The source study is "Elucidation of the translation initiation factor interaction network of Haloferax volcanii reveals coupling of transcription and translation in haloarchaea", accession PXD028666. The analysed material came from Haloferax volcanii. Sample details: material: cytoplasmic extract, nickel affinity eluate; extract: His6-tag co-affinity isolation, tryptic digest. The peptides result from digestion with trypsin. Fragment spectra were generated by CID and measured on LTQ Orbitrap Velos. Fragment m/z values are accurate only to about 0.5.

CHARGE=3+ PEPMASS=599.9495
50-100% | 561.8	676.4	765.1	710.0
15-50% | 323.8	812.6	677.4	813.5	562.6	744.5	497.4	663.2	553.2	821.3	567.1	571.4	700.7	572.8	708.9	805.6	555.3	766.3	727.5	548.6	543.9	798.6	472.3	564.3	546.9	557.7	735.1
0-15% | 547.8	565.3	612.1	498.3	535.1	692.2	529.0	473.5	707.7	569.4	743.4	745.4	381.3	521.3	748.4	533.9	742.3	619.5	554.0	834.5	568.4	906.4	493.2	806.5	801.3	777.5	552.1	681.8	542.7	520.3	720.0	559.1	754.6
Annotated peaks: {"323.8": "y4 2+", "497.4": "y7 2+", "561.8": "y8 2+", "619.5": "y9 2+", "676.4": "b6", "677.4": "b6 M+1", "765.1": "y12 2+", "805.6": "b7", "806.5": "b7 M+1", "812.6": "b13 2+"}
Leading candidate: LRGAYDETMDRWER
Reliability: 99%
Modifications: none
Calculated monoisotopic mass: 1796.8264 Da
Precursor mass error: +0.1 ppm
Backbone bonds with an ion: 6 of 13
Residues whose order the peaks leave open: L1-R2, G3-Y5, T8-D10, R11-E13